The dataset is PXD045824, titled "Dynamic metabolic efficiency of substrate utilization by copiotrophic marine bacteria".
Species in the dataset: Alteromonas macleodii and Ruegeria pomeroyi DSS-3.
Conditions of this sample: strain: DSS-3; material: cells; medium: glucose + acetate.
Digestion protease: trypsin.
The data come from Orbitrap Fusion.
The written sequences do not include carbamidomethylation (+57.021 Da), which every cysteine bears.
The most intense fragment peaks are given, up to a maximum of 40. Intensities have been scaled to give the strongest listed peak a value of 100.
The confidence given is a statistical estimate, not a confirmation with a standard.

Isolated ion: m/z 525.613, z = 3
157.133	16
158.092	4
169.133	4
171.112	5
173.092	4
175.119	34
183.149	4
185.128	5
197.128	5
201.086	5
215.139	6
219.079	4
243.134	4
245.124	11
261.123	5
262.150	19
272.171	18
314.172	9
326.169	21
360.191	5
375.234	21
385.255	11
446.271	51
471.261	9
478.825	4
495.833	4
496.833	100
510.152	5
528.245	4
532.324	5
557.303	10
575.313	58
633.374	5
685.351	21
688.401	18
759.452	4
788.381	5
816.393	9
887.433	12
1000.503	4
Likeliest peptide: VPYPIDMALEALSR
Reliability: near certain
Share of listed intensity explained: 67% | Bonds covered: 10 of 13 | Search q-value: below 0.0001 | Precursor neutral mass: 1573.817 Da | Order not fixed by the main ion series: V1-P2, P4-D6
Ion assignments:
157.133	16 (internal AL-CO)
158.092	4 (y1-NH3)
169.133	4 (a2)
171.112	5 (?)
173.092	4 (internal EA-CO)
175.119	34 (y1)
183.149	4 (?)
185.128	5 (internal AL)
197.128	5 (b2)
201.086	5 (internal EA)
215.139	6 (internal LE-CO)
219.079	4 (?)
243.134	4 (internal LE)
245.124	11 (y2-NH3)
261.123	5 (internal PY)
262.150	19 (y2)
272.171	18 (?)
314.172	9 (internal ALE)
326.169	21 (internal PID)
360.191	5 (b3)
375.234	21 (y3)
385.255	11 (?)
446.271	51 (y4)
471.261	9 (internal PYPI)
478.825	4 (?)
495.833	4 (?)
496.833	100 (?)
510.152	5 (?)
528.245	4 (internal PIDMA)
532.324	5 (?)
557.303	10 (y5-H2O)
575.313	58 (y5)
633.374	5 (?)
685.351	21 (b6)
688.401	18 (y6)
759.452	4 (?)
788.381	5 (?)
816.393	9 (b7)
887.433	12 (b8)
1000.503	4 (?)